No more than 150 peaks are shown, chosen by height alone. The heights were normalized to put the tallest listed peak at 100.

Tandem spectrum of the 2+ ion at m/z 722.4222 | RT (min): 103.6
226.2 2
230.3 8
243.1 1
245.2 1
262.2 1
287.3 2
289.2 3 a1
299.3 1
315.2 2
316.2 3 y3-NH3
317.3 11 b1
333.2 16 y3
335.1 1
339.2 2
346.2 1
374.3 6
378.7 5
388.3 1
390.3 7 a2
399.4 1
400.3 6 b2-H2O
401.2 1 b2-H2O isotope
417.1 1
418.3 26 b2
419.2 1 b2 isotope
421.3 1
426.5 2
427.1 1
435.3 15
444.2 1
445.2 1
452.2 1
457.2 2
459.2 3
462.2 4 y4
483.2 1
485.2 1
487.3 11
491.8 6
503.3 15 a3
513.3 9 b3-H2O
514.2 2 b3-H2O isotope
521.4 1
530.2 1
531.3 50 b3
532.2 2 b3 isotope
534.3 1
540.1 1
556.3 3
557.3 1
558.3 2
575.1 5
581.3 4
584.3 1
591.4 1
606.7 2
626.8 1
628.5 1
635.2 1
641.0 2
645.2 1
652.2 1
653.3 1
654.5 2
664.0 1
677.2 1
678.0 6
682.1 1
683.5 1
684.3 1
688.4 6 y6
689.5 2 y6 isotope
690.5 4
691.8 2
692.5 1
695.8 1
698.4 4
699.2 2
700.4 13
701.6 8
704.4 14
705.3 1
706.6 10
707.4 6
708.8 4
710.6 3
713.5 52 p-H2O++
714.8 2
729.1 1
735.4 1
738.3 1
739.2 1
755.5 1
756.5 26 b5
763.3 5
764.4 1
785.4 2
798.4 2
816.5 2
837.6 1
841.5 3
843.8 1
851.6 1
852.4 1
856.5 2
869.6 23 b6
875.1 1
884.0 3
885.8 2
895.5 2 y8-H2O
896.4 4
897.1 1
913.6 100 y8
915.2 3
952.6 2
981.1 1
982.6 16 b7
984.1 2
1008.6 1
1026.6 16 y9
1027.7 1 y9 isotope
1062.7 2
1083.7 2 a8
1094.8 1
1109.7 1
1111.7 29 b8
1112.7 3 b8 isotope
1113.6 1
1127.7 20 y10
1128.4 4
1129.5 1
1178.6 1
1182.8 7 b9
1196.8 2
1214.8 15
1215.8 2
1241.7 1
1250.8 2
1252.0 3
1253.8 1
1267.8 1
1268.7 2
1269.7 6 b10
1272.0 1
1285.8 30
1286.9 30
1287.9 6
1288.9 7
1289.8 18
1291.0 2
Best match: [TMT6plex]-STLPQLLEASR (confidence 0.99)
Cleavages seen: 9 of 10
Source protein: Vacuolar protein sorting protein vps66 (PAPYR_4322, A0ABQ8UMA7)
Position in protein: 163-173
Observed mass: 1442.830 Da
Order not fixed by the main ion series: P4-Q5

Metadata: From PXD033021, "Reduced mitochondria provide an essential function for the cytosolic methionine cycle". Sample origin: Paratrimastix pyriformis. Conditions of this sample: material: cells; tmt channels: differential centrifugation subcellular fractions (LOPIT). Cleaved with trypsin. Tandem mass spectra were obtained on Orbitrap Fusion by means of CID fragmentation. Expect fragment mass errors of up to 0.5 m/z.